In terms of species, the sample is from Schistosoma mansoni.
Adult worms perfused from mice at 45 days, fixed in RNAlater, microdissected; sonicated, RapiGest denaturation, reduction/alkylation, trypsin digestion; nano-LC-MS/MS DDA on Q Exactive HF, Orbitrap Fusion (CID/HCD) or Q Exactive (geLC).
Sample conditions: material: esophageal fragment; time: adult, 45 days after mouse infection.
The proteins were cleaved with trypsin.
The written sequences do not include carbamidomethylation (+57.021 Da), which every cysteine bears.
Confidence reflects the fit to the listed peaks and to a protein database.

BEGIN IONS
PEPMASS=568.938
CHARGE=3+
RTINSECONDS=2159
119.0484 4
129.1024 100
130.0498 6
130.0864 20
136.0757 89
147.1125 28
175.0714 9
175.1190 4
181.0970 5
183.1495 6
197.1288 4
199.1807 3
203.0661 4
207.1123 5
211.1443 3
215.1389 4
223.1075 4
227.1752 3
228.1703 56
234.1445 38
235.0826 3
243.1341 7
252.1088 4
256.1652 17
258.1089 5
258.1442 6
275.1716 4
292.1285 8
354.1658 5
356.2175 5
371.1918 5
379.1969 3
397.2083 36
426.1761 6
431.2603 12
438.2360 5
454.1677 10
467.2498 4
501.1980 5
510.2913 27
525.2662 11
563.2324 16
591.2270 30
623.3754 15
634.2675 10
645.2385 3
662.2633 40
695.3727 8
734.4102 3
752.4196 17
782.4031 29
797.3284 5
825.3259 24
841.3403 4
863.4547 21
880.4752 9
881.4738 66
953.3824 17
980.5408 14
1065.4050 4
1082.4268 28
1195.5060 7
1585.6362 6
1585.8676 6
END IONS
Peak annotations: 129.1024: y1-18; 130.0864: y1-17; 136.0757: imm Y; 147.1125: y1; 175.0714: a2; 199.1807: internal LL-28; 203.0661: b2; 215.1389: internal EL-28; 227.1752: internal LL; 234.1445: y2; 243.1341: internal EL; 252.1088: internal NH; 258.1089: internal QE; 292.1285: internal YQ; 356.2175: internal ELL; 371.1918: internal QEL; 379.1969: y3-18; 397.2083: y3; 426.1761: a4; 454.1677: b4; 510.2913: y4; 563.2324: a5; 591.2270: b5; 623.3754: y5; 634.2675: a6; 645.2385: b6-17; 662.2633: b6; 734.4102: y6-18; 752.4196: y6; 797.3284: a7; 825.3259: b7; 863.4547: y7-17; 880.4752: y7; 953.3824: b8; 1065.4050: b9-17; 1082.4268: b9; 1195.5060: b10
Suggested sequence: DSNHHAYQELLYSK
Confidence: high
Chemical formula: C75H109N21O25; Calculated mass: 1703.7903 Da; Matched intensity: 69%; Backbone bonds with an ion: 11 of 13; Protein match: 6-phosphogluconolactonase (G4LV80)